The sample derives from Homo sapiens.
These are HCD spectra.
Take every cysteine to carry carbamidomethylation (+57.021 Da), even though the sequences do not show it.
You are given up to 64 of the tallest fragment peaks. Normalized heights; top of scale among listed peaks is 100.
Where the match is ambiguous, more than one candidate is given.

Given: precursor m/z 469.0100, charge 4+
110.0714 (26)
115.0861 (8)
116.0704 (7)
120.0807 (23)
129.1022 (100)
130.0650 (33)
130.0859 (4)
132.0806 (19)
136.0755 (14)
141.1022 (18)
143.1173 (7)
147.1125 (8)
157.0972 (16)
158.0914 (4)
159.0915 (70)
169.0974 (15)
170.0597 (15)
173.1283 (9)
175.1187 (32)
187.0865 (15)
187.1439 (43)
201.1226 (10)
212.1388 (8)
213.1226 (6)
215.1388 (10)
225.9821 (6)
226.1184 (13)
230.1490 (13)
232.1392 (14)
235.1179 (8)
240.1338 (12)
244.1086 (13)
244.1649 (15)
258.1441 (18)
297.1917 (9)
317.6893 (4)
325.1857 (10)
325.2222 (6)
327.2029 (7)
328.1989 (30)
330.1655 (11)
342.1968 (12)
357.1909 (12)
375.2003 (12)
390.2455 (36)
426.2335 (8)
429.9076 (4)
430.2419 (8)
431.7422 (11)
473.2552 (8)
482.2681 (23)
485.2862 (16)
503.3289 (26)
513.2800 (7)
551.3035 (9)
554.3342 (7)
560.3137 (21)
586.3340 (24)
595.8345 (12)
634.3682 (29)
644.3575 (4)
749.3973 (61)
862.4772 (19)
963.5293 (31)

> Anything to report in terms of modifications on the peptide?
No, nothing to report.

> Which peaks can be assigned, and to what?
internal GV-CO at 129.1022, internal PA-CO at 141.1022, internal GV at 157.0972, y1-NH3 at 158.0914, immonium W at 159.0915, internal PA at 169.0974, internal VT-CO at 173.1283, y1 at 175.1187, internal TL-CO at 187.1439, internal VT at 201.1226, b2-H2O at 212.1388, b2-NH3 at 213.1226, internal TL at 215.1388, internal PAG at 226.1184, b2 at 230.1490, internal GVT-H2O at 240.1338, internal GW at 244.1086, internal GVT at 258.1441, y5^2+ at 317.6893, internal PAGV at 325.1857, b3-H2O at 325.2222, internal TLD at 330.1655, b6^2+ at 342.1968, internal LGW at 357.1909, y6^2+ at 375.2003, y3 at 390.2455, internal PAGVT at 426.2335, y12^3+ at 429.9076, y7^2+ at 431.7422, y8^2+ at 482.2681, internal KLGW at 485.2862, y4 at 503.3289, y10-H2O^2+ at 551.3035, y10^2+ at 560.3137, b5 at 586.3340, y11^2+ at 595.8345, y5 at 634.3682, y12^2+ at 644.3575, y6 at 749.3973, y7 at 862.4772, y8 at 963.5293

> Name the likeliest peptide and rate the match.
{"TKLGWPAGVTLDMISKR": 0.90}

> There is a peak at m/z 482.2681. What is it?
The peak at m/z 482.2681 belongs to y8^2+, i.e. the last 8 residues (TLDMISKR), charge 2+.

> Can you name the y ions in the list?
y1, y3, y4, y5, y6, y7, y8, y10, y11 and y12.

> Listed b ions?
b2, b5 and b6.

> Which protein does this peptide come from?
Low-density lipoprotein receptor-related protein 2 (LRP2, P98164), residues 554 to 570.